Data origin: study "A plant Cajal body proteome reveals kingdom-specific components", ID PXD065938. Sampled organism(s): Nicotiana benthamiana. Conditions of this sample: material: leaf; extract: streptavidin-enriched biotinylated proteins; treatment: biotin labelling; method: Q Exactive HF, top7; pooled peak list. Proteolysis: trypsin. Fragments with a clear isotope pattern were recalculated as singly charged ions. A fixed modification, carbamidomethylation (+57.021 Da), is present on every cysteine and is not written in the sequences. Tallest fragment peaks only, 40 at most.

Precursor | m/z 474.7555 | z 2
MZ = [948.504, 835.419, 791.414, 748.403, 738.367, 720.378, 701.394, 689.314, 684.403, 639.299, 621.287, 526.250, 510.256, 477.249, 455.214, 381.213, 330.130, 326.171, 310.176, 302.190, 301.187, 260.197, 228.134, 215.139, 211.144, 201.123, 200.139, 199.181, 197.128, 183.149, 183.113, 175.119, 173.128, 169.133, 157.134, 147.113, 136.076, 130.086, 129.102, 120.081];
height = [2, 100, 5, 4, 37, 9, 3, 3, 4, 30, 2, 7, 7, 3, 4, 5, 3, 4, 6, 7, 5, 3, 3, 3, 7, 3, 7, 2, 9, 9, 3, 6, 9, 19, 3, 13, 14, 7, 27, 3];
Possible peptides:
1) IPDEIYAK	0.99
Modifications: none | Chemical formula: C44H69N9O14 | Mass error: +0.1 ppm | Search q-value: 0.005 | Termini: one end was not made by the enzyme | Order taken from the database: Y6-A7
Peak assignments: 147.11 y1, 381.21 y3, 738.37 y6, 835.42 y7, 211.14 b2, 326.17 b3, 455.21 b4, 129.10 y1-H2O, 130.09 y1-NH3, 200.14 y2-H2O, 201.12 y2-NH3, 183.15 a2, 948.50 parent, 689.31 internal PDEIYA, 136.08 imm. Y